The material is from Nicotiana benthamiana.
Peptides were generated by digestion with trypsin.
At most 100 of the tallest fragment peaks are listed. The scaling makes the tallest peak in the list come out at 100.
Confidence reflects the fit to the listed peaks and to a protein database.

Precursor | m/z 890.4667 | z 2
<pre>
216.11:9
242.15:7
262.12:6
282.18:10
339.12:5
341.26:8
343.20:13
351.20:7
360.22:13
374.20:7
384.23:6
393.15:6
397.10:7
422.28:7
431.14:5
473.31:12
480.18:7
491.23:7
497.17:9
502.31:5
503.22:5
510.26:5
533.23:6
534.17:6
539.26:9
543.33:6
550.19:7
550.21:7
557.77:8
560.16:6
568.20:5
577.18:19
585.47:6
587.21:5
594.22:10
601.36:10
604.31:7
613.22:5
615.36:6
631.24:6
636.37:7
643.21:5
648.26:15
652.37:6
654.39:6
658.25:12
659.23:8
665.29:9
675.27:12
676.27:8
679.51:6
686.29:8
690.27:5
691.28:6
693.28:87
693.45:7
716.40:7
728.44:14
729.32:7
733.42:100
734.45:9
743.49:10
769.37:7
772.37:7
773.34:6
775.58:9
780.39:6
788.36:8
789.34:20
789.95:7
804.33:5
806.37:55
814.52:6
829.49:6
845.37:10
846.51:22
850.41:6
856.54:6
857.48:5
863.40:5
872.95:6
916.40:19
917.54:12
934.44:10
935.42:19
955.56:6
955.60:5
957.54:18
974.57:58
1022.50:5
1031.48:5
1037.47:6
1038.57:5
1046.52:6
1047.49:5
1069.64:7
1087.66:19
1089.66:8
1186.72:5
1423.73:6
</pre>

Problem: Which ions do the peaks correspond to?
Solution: 733.42 is y6, 693.28 is b6, 974.57 is y9, 806.37 is b7, 846.51 is y7, 789.34 is b7-NH3, 916.40 is b9-H2O, 1087.66 is y10, 577.18 is b5-NH3, 957.54 is y9-NH3, 343.20 is y3-NH3, 360.22 is y3, 473.31 is y4, 675.27 is b6-H2O, 917.54 is y8, 594.22 is b5, 282.18 is internal ALP, 934.44 is b9, 845.37 is b8-H2O, 665.29 is a6, 788.36 is b7-H2O, 341.26 is internal LKV, 676.27 is b6-NH3, 716.40 is y6-NH3, 480.18 is b4, 491.23 is internal YNNV, 636.37 is y5, 829.49 is y7-NH3, 502.31 is internal PYLK, 1047.49 is b10, 863.40 is b8, 1186.72 is y11

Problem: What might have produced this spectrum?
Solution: SDYNNVIGALPYLKVN (confidence 99%)